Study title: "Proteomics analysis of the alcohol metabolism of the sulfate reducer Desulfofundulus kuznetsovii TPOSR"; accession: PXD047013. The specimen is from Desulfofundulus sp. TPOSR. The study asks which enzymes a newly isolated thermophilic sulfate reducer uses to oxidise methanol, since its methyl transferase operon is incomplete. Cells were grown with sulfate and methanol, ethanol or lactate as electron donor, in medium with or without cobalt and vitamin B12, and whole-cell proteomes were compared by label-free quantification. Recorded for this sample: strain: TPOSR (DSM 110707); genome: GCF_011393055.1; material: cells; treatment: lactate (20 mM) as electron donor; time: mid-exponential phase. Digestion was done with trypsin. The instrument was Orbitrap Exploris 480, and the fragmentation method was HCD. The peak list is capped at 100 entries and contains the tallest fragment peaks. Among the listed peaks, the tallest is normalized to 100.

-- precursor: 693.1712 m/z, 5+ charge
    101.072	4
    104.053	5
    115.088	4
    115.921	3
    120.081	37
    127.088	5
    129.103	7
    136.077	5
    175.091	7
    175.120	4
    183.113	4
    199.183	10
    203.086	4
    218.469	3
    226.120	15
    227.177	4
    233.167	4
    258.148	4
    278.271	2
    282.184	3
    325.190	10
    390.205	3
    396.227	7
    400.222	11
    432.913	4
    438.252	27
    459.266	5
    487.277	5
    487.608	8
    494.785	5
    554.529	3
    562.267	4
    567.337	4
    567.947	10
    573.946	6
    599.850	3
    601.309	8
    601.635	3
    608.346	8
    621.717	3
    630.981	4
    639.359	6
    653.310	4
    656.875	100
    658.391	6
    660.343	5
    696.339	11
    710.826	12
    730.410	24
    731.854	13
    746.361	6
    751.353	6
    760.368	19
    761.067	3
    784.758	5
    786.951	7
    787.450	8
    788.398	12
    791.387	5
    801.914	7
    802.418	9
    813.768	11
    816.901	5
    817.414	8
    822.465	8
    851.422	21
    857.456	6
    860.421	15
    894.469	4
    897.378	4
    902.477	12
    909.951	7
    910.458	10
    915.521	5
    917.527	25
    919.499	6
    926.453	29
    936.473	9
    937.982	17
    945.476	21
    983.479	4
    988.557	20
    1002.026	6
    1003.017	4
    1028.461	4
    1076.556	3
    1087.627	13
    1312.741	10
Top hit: KEAAPYMQKEEDVISVALFPQVAPQFLKER (50%) or KEAAPYMQKEEDVLSVALFPQVAPQFLKER (50%)
Mass alone cannot separate the I and L versions.
Peak annotations for the leading candidate: 175.120 y1; 917.527 y7; 459.266 y7++; 988.557 y8; 494.785 y8++; 1087.627 y9; 608.346 y10++; 1312.741 y11; 656.875 y11++; 438.252 y11+++; 730.410 y12++; 487.277 y12+++; 786.951 y13++; 822.465 y14++; 915.521 y16++; 258.148 b2; 400.222 b4; 660.343 b6; 791.387 b7; 653.310 b11++; 710.826 b12++; 760.368 b13++; 816.901 b14++; 860.421 b15++; 573.946 b15+++; 909.951 b16++; 945.476 b17++; 1002.026 b18++; 751.353 b13-H2O++; 851.422 b15-H2O++; 936.473 b17-H2O++; 226.120 internal-PQ; 325.190 internal-PQV; 396.227 internal-PQVA; 101.072 Imm-Q; 104.053 Imm-M; 120.081 Imm-F; 136.077 Imm-Y; 487.608 y12+++ M+1; 787.450 y13++ M+1; 910.458 b16++ M+1